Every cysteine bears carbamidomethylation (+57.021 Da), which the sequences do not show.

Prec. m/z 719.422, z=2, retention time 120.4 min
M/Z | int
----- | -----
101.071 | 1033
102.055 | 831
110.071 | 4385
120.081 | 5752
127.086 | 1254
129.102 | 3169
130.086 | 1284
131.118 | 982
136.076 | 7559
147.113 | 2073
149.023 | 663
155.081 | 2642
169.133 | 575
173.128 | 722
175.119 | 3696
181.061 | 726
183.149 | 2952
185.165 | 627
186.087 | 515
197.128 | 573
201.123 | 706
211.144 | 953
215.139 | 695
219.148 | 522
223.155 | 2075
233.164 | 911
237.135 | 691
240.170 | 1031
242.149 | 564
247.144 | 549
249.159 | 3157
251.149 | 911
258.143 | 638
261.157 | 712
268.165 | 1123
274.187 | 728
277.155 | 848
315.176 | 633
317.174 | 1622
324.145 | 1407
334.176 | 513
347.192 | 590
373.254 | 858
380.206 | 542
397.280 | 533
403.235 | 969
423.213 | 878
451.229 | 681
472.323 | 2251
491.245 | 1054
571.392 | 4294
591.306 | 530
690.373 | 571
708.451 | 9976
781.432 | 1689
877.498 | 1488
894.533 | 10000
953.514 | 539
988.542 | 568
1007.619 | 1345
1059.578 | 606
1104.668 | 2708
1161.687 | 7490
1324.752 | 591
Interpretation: IYGPIWHVVVVR, 0.99
Mods: none
Formula: C71H108N18O14
Intensity explained: 65%
Backbone bonds with an ion: 11 of 11
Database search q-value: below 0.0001
Protein match: Tegumental antigen (SmTAL11, G4VA28)
Protein positions: 133-144
Taxon: Schistosoma mansoni
Observed mass: 1436.829 Da
Fragment matches:
110.071: H immonium
127.086: int(GP-CO)
136.076: Y immonium
155.081: int(GP)
175.119: y1+
183.149: int(PI-CO)
211.144: int(PI)
237.135: int(HV)
249.159: a2+
268.165: int(GPI)
274.187: y2+
277.155: b2+
324.145: int(WH)
334.176: b3+
373.254: y3+
397.280: int(VVVV)
423.213: int(WHV)
472.323: y4+
571.392: y5+
708.451: y6+
877.498: y7-NH3+
894.533: y7+
1007.619: y8+
1104.668: y9+
1161.687: y10+
1324.752: y11+

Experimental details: The sample is from Schistosoma mansoni. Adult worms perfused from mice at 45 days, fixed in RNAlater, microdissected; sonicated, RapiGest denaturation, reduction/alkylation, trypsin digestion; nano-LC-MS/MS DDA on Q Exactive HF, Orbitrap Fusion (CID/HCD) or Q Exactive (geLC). Sample details: material: male posterior third (back end); time: adult, 45 days after mouse infection; sex: male. Digest: trypsin.